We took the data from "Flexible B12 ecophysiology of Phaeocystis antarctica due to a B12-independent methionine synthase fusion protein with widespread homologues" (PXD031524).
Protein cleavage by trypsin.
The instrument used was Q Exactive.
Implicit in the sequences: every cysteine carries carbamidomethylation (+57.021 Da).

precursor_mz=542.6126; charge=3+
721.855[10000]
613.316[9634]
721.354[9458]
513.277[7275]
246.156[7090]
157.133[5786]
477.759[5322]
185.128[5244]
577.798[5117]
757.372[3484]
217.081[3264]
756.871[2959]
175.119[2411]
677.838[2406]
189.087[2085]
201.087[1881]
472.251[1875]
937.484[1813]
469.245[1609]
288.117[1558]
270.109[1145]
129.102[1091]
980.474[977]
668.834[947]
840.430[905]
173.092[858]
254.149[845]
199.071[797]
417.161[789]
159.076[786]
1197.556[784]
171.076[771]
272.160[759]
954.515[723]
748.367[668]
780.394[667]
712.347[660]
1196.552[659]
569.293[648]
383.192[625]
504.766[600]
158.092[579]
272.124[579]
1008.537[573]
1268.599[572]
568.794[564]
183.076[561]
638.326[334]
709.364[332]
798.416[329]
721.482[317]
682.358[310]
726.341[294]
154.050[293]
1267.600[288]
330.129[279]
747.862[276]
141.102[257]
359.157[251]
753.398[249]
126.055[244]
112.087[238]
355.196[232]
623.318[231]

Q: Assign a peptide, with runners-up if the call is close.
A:
- LASEAEAPSAARPEAR - almost certain, 99%

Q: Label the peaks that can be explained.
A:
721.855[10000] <y14^2+ iso1>
613.316[9634] <y12^2+>
721.354[9458] <y14^2+>
513.277[7275] <y10^2+>
246.156[7090] <y2>
157.133[5786] <a2>
477.759[5322] <y9^2+>
185.128[5244] <b2>
577.798[5117] <b12^2+>
757.372[3484] <y15^2+ iso1>
217.081[3264] <SE internal>
756.871[2959] <y15^2+>
175.119[2411] <y1>
677.838[2406] <y13^2+>
189.087[2085] <SE-28 internal>
201.087[1881] <EA internal>
472.251[1875] <y4>
937.484[1813] <y9-17>
469.245[1609] <y9-17^2+>
288.117[1558] <ASE internal>
270.109[1145] <ASE-18 internal>
129.102[1091] <?>
980.474[977] <b11-18>
668.834[947] <y13-18^2+>
840.430[905] <y8-17>
173.092[858] <EA-28 internal>
254.149[845] <b3-18>
199.071[797] <SE-18 internal>
417.161[789] <SEAE internal>
159.076[786] <AS internal>
1197.556[784] <?>
171.076[771] <?>
272.160[759] <b3>
954.515[723] <y9>
748.367[668] <?>
780.394[667] <?>
712.347[660] <y14-18^2+>
1196.552[659] <?>
569.293[648] <?>
383.192[625] <b4-18>
504.766[600] <y10-17^2+>
158.092[579] <y1-17>
272.124[579] <AEA internal>
1008.537[573] <?>
1268.599[572] <?>
568.794[564] <?>
183.076[561] <EA-18 internal>
638.326[334] <?>
709.364[332] <?>
798.416[329] <?>
721.482[317] <?>
682.358[310] <y6-17>
726.341[294] <?>
154.050[293] <?>
1267.600[288] <?>
330.129[279] <EAE internal>
747.862[276] <y15-18^2+>
141.102[257] <?>
359.157[251] <ASEA internal>
753.398[249] <y7-17>
126.055[244] <?>
112.087[238] <imm(R-17)>
355.196[232] <?>
623.318[231] <?>